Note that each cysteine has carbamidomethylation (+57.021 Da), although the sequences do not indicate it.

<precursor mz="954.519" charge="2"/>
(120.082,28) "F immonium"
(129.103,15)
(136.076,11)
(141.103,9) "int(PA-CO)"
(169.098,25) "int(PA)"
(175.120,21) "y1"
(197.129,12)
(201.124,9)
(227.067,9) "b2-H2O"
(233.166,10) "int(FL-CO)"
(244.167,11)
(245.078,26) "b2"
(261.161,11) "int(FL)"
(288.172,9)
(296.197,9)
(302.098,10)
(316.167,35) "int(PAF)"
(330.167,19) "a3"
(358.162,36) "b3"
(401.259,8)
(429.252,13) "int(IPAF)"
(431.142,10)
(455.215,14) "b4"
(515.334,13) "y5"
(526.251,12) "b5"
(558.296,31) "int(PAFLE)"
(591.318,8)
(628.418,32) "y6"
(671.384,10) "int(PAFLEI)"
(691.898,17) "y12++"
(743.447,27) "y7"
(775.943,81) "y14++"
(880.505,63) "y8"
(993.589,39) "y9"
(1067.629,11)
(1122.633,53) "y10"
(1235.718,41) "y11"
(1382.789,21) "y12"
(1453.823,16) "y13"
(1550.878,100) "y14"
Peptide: [Formyl]-SEIPAFLEIHDIAGLVR (50%) / S[Formyl]EIPAFLEIHDIAGLVR (35%)
Same sequence; the site is what is uncertain.
Organism: Arabidopsis thaliana; Measured neutral mass: 1907.023 Da

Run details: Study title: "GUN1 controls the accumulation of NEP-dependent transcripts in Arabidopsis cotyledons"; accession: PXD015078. The biological material was derived from Arabidopsis thaliana. Sample conditions: strain: Col-0; genotype: wild type; material: seedlings (cotyledons); treatment: none (no lincomycin); time: 6 days after sowing; extract: soluble protein fraction. Digestion was done with trypsin. Spectrometer: Q Exactive.